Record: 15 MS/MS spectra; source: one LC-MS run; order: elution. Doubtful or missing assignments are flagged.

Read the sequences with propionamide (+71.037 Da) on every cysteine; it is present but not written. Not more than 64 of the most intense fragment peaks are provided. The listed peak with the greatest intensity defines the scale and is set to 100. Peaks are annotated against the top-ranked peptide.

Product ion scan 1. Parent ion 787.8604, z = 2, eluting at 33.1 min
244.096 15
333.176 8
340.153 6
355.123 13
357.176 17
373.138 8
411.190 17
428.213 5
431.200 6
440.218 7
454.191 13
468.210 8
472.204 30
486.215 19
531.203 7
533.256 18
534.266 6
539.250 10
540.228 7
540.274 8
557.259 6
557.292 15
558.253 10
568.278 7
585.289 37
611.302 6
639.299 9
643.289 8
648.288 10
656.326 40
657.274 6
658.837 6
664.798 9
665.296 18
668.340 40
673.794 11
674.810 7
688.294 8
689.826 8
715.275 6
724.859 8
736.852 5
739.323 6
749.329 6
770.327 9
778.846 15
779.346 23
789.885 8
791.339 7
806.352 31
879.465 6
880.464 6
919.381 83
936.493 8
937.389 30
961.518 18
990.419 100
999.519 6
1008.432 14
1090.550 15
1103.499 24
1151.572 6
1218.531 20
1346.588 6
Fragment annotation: 333.176 [y3] | 533.256 [y5] | 648.288 [y6] | 919.381 [y9] | 990.419 [y10] | 1103.499 [y11] | 1218.531 [y12] | 1346.588 [y13] | 673.794 [y13^2] | 357.176 [b3] | 472.204 [b4] | 585.289 [b5] | 656.326 [b6] | 664.798 [y13-18^2] | 340.153 [b3-17] | 454.191 [b4-18] | 639.299 [b6-17] | 557.292 [a5] | 778.846 [precursor-18^2] | 779.346 [precursor-17^2] | 355.123 [int. EQD-18] | 373.138 [int. EQD] | 428.213 [int. QDLA] | 486.215 [int. EQDL]
ID: VEQDLAMGT(-18.01)DAEGEK - toss-up, 50%; else VEQDLAMGTD(-18.01)AEGEK - long shot, 5%

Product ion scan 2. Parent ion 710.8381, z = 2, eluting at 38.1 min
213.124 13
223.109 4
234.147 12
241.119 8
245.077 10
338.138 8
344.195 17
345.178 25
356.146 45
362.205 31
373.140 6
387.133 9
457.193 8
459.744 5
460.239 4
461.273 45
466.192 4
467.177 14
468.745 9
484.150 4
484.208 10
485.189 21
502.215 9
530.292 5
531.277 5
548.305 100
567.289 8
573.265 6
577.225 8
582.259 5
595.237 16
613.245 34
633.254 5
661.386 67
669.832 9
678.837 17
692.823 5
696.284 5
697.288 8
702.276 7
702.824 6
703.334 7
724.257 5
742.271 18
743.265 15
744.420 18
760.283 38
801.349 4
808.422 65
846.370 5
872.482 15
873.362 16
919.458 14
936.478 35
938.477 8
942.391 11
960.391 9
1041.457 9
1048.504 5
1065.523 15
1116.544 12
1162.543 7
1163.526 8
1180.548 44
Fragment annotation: 234.147 [y2] | 362.205 [y3] | 461.273 [y4] | 548.305 [y5] | 661.386 [y6] | 760.283 [b6] | 873.362 [b7] | 960.391 [b8] | 344.195 [y3-18] | 345.178 [y3-17] | 530.292 [y5-18] | 531.277 [y5-17] | 742.271 [b6-18] | 743.265 [b6-17] | 942.391 [b8-18] | 1041.457 [b9-18] | 245.077 [int. DE]
ID: (+27.99)-EVDEQMLSVQSK - long shot, 35%

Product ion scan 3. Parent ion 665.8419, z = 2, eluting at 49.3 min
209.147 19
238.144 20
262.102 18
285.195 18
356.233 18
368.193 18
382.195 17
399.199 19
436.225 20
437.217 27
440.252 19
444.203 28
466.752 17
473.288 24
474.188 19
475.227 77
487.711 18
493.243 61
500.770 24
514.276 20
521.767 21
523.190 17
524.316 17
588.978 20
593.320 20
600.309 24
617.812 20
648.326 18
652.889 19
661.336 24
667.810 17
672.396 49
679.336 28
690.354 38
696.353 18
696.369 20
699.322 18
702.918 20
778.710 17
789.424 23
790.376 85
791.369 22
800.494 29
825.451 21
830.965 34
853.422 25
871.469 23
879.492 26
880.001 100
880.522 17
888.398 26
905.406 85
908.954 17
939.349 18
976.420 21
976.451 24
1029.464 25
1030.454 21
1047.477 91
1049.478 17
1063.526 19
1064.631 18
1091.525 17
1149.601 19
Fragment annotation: 436.225 [y4] | 493.243 [y5] | 661.336 [y7] | 790.376 [y8] | 905.406 [y9] | 976.451 [y10] | 1047.477 [y11] | 475.227 [y5-18] | 444.203 [y9-18^2] | 1029.464 [y11-18] | 1030.454 [y11-17]
ID: GILAADES(-18.01)VGSMAK - toss-up, 60%; else GILAADE(-18.01)SVGSMAK - long shot, 25%

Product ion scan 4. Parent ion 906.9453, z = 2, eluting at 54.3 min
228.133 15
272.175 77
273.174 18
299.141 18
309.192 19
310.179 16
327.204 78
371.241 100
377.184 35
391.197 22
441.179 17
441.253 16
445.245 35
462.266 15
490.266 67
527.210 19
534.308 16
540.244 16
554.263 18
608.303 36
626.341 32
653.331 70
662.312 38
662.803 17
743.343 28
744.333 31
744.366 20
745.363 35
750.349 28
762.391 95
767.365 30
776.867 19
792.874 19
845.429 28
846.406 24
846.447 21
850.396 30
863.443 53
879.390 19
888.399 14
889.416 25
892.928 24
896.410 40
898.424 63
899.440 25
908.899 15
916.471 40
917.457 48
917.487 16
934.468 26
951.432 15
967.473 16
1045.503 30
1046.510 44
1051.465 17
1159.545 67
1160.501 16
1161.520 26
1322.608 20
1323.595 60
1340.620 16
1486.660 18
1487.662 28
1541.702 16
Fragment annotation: none made
ID: unknown

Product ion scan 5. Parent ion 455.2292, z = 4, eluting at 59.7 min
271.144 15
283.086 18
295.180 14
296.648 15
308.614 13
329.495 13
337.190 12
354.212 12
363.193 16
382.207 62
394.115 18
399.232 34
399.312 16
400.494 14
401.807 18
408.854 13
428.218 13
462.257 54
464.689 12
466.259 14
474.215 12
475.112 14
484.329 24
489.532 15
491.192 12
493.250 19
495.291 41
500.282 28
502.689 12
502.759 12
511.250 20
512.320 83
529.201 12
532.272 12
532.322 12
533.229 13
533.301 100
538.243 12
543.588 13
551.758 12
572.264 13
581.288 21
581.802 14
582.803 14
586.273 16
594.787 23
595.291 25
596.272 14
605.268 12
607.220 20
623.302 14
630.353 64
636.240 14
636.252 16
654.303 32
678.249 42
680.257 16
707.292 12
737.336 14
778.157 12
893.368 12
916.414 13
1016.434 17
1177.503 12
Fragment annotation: 363.193 [y3] | 462.257 [y4] | 533.301 [y5] | 630.353 [y6] | 605.268 [y12^2] | 399.232 [b4] | 512.320 [b5] | 538.243 [b11^2] | 594.787 [b12^2] | 893.368 [y8-18] | 596.272 [y12-18^2] | 382.207 [b4-17] | 495.291 [b5-17] | 586.273 [b12-17^2] | 484.329 [a5] | 595.291 [b12^2 isotope]
ID: KGVNLPGAAVDLPAVSEK with an iron(III) ion in place of three protons (+52.911 Da) (unlocalised) - toss-up, 40%

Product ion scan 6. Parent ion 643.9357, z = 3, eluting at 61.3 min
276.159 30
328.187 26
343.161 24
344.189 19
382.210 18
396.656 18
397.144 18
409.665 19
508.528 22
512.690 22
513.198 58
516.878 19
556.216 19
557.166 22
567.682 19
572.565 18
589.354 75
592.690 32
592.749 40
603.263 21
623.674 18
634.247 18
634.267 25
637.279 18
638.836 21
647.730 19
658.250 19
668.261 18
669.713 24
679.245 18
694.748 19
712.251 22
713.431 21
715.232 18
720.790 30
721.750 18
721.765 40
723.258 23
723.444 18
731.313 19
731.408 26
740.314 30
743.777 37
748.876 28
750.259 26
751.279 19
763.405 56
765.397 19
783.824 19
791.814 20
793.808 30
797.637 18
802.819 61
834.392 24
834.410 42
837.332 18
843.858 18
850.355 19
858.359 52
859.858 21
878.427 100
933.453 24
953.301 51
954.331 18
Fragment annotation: 276.159 [y2] | 589.354 [y5] | 763.405 [y6] | 382.210 [y6^2] | 878.427 [y7] | 858.359 [y14^2] | 328.187 [b3] | 723.258 [b6] | 953.301 [b8] | 679.245 [y11-18^2] | 743.777 [y12-17^2]
ID: DVIVQDDDVDCTLVEK with an iron(III) ion in place of three protons (+52.911 Da) (unlocalised) - very likely, 90%

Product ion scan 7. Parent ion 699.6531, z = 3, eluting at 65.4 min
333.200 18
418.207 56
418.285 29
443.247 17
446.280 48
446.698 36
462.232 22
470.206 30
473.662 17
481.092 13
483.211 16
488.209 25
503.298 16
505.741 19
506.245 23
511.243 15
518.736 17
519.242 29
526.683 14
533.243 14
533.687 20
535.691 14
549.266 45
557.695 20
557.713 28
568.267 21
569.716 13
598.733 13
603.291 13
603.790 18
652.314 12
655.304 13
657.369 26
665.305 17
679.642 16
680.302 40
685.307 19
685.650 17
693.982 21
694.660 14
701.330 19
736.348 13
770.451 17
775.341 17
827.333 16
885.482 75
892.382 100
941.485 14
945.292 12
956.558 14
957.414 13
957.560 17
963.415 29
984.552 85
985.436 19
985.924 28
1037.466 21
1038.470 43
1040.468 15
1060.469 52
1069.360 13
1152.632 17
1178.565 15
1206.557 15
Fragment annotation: none made
ID: unidentified

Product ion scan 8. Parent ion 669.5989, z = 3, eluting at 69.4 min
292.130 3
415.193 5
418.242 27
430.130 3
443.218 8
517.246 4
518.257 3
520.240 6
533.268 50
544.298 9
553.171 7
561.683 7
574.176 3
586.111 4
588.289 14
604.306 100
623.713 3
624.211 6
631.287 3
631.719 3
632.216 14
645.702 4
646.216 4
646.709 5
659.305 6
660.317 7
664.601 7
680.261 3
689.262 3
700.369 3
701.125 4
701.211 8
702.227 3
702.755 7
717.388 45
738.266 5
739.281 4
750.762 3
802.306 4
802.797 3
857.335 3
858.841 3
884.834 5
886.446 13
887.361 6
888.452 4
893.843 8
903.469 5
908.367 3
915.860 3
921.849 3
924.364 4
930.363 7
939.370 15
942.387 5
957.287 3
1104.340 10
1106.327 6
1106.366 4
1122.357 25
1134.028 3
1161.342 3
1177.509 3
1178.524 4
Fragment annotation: 418.242 [y4] | 533.268 [y5] | 604.306 [y6] | 717.388 [y7] | 903.469 [y8] | 930.363 [y17^2] | 292.130 [b3] | 520.240 [b5] | 700.369 [y7-17] | 886.446 [y8-17] | 921.849 [y17-17^2]
ID: FSGLDQCDGGWLADGSVR with an iron(III) ion in place of three protons (+52.911 Da); the site is not settled - very likely, 90%

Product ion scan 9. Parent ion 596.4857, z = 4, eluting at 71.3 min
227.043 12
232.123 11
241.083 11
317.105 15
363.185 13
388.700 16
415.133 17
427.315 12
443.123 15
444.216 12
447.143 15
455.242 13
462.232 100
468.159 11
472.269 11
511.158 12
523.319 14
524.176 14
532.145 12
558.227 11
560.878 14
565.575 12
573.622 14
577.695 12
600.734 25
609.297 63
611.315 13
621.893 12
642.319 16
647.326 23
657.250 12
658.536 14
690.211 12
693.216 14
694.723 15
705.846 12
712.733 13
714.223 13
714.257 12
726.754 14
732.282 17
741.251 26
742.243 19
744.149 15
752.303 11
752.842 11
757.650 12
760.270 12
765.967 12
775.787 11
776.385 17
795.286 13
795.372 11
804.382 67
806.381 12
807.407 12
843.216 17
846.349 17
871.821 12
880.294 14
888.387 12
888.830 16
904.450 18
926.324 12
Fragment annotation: 462.232 [y4] | 609.297 [y5] | 795.372 [y7] | 871.821 [y15^2] | 455.242 [b4] | 804.382 [b6] | 444.216 [y4-18] | 776.385 [a6]
ID: AFVHWYVGEGMEEGEFSEAR with an iron(III) ion in place of three protons (+52.911 Da); the site is not settled - toss-up, 40%

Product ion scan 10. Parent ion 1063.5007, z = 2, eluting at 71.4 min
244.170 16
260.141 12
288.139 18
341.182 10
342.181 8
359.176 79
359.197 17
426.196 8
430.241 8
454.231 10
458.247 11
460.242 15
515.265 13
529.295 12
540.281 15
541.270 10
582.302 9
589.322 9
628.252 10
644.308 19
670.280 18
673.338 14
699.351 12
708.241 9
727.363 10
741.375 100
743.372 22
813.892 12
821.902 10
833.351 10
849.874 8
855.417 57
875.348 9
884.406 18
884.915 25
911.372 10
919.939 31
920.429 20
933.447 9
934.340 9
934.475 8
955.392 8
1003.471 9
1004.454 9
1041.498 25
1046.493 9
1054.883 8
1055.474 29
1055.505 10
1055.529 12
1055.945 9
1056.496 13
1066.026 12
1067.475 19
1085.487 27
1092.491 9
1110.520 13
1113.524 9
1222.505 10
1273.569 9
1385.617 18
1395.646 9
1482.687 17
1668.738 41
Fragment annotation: 244.170 [y2] | 359.197 [y3] | 529.295 [y5] | 741.375 [y7] | 855.417 [y8] | 1041.498 [y9] | 1395.646 [y13] | 1668.738 [y16] | 884.406 [y17^2] | 919.939 [y18^2] | 288.139 [b2] | 359.176 [b3] | 458.247 [b4] | 515.265 [b5] | 644.308 [b6] | 1085.487 [b11] | 1385.617 [b13] | 1482.687 [b14] | 341.182 [y3-18] | 1067.475 [b11-18] | 260.141 [a2] | 884.915 [y17^2 isotope]
ID: CIAVGESDGS(-18.01)IWNPDGIDPK - toss-up, 45%; else CIAVGESD(-18.01)GSIWNPDGIDPK - long shot, 35%; else CIAVGES(-18.01)DGSIWNPDGIDPK - long shot, 5%

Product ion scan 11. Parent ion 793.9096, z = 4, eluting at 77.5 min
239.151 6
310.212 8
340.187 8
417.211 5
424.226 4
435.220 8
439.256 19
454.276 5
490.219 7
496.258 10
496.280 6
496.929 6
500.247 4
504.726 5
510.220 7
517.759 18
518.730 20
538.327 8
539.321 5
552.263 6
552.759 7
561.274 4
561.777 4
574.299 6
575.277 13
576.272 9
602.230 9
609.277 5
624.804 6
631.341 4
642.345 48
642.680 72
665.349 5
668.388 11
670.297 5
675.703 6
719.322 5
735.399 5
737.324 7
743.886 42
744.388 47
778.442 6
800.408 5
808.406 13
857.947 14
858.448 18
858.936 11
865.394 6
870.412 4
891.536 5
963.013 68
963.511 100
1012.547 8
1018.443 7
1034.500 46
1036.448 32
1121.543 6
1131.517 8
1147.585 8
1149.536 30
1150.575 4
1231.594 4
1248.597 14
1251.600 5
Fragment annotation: 668.388 [y5] | 1034.500 [y9] | 517.759 [y9^2] | 1147.585 [y10] | 574.299 [y10^2] | 743.886 [y13^2] | 496.258 [y13^3] | 808.406 [y14^2] | 857.947 [y15^2] | 963.013 [y17^2] | 642.345 [y17^3] | 1012.547 [y18^2] | 435.220 [b4] | 609.277 [b5] | 737.324 [b6] | 865.394 [b7] | 1036.448 [b9] | 1149.536 [b10] | 1248.597 [b11] | 417.211 [b4-18] | 719.322 [b6-18] | 1018.443 [b9-18] | 1131.517 [b10-18] | 1231.594 [b11-17] | 1121.543 [a10] | 310.212 [int. IVP] | 340.187 [int. PEI] | 439.256 [int. PIVE] | 665.349 [int. PIVEPE] | 642.680 [y17^3 isotope] | 744.388 [y13^2 isotope] | 858.448 [y15^2 isotope] | 963.511 [y17^2 isotope]
ID: YASICQQNGIVPIVEPEILPD(-18.01)GDHDLKR - long shot, 20%; else YASICQQNGIVPIVEPEILPDGD(-18.01)HDLKR - long shot, 15%

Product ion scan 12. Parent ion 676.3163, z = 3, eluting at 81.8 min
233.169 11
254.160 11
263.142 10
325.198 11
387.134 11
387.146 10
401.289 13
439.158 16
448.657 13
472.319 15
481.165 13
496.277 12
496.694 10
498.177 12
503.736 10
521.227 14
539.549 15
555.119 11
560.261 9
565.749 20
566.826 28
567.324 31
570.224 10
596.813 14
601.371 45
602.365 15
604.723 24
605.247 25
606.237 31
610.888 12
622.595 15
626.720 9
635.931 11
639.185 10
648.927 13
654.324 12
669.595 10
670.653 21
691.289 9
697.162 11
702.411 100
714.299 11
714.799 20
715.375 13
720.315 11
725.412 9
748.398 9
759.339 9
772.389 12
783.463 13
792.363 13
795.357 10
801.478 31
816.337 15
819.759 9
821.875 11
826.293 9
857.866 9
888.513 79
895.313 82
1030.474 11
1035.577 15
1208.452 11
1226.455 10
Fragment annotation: 401.289 [y3] | 472.319 [y4] | 601.371 [y5] | 702.411 [y6] | 801.478 [y7] | 888.513 [y8] | 1035.577 [y9] | 566.826 [y10^2] | 254.160 [b2] | 606.237 [b5] | 895.313 [b7] | 496.694 [b8^2] | 570.224 [b9^2] | 1226.455 [b10] | 783.463 [y7-18] | 439.158 [b7-18^2] | 521.227 [b9-98^2] | 1208.452 [b10-18] | 604.723 [b10-18^2] | 670.653 [precursor-17^3] | 387.134 [int. CDP] | 567.324 [y10^2 isotope]
ID: RPS(+79.97)ANCDPFSVTEALIR - very likely, 95%
Modified residues: phosphorylation on S3
Chemical formula: C83H136N25O30PS
Mass error: -3.6 ppm
Matched intensity: 55%
Cleavages seen: 10 of 16

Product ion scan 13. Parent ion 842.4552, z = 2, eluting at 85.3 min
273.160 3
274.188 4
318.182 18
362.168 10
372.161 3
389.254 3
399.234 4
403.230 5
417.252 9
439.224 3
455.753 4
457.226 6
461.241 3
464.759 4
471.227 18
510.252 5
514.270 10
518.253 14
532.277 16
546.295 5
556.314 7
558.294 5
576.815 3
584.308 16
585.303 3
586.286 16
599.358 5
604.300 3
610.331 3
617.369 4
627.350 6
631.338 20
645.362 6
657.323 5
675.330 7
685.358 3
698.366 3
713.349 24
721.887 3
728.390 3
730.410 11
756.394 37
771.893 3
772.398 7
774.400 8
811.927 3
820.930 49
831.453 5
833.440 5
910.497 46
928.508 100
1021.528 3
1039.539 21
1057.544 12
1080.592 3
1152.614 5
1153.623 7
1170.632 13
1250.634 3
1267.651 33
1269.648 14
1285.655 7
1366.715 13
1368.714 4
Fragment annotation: 274.188 [y2] | 403.230 [y3] | 518.253 [y4] | 631.338 [y5] | 730.410 [y6] | 831.453 [y7] | 928.508 [y8] | 464.759 [y8^2] | 1039.539 [y9] | 1152.614 [y10] | 576.815 [y10^2] | 1267.651 [y11] | 1366.715 [y12] | 318.182 [b3] | 417.252 [b4] | 532.277 [b5] | 645.362 [b6] | 756.394 [b7] | 910.497 [y8-18] | 455.753 [y8-18^2] | 1021.528 [y9-18] | 1250.634 [y11-17] | 399.234 [b4-18] | 514.270 [b5-18] | 627.350 [b6-18] | 389.254 [a4] | 617.369 [a6] | 833.440 [precursor-18^2] | 362.168 [int. FVD] | 457.226 [int. VIDE] | 461.241 [int. VFVD] | 1153.623 [y10 isotope]
ID: AVFVDLE(-18.01)PTVIDEVR - likely, 75%; else AVFVDLEPT(-18.01)VIDEVR - long shot, 10%

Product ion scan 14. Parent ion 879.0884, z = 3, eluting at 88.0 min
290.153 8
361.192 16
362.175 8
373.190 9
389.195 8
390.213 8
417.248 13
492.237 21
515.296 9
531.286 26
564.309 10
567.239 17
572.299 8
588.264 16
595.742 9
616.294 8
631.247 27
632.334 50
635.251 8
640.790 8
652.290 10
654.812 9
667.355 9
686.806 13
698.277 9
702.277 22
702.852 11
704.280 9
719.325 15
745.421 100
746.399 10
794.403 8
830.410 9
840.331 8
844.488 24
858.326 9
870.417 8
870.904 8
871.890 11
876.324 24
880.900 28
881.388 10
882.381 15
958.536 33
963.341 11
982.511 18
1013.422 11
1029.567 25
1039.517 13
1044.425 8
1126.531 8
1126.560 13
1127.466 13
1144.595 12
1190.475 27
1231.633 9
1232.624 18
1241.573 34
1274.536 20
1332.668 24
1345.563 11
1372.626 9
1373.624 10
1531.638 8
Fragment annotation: 417.248 [y3] | 531.286 [y4] | 632.334 [y5] | 745.421 [y6] | 844.488 [y7] | 958.536 [y8] | 1029.567 [y9] | 515.296 [y9^2] | 1144.595 [y10] | 1231.633 [y11] | 1332.668 [y12] | 631.247 [b5] | 702.277 [b6] | 876.324 [b7] | 963.341 [b8] | 1190.475 [b11] | 858.326 [b7-18] | 1044.425 [b9-18]
ID: (+27.99)-LNEDMACSVAGITSDANVLTNELR - likely, 80%

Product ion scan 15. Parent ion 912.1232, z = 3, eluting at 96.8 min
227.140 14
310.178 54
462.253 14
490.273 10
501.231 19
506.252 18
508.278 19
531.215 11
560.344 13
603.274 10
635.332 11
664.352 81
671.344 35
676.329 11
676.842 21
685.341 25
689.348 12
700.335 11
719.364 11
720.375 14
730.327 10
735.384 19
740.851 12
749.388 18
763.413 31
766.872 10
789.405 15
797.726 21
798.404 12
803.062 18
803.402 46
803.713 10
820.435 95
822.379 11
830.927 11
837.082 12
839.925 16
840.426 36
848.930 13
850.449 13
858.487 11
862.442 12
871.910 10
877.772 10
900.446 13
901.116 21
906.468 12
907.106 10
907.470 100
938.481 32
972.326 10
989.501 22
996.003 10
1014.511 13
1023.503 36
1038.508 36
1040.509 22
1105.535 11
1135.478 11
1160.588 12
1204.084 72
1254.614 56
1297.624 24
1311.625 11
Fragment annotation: 462.253 [y3] | 664.352 [y5] | 763.413 [y6] | 820.435 [y7] | 907.470 [y8] | 1038.508 [y9] | 1297.624 [y12] | 1023.503 [y19^2] | 1204.084 [y22^2] | 803.062 [y22^3] | 1254.614 [y23^2] | 227.140 [b2] | 689.348 [b6] | 719.364 [b13^2] | 798.404 [b15^2] | 848.930 [b16^2] | 803.402 [y7-17] | 1014.511 [y19-18^2] | 310.178 [b3-18] | 508.278 [b5-18] | 671.344 [b6-18] | 789.405 [b15-18^2] | 839.925 [b16-18^2] | 840.426 [b16-17^2]
ID: LP(+15.99)TPTYGDLNHLVSATMSGVTTCLR - toss-up, 40%

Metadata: The sample material stems from Homo sapiens. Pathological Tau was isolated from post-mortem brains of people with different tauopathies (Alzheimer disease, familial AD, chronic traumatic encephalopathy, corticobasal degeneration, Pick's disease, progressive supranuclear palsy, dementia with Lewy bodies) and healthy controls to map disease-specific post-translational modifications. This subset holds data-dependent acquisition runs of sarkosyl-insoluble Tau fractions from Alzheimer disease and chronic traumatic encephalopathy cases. Sample conditions: material: cerebral cortex; clinical group: chronic traumatic encephalopathy; extract: sarkosyl-insoluble fraction. Proteolysis: trypsin. Acquired on timsTOF Pro.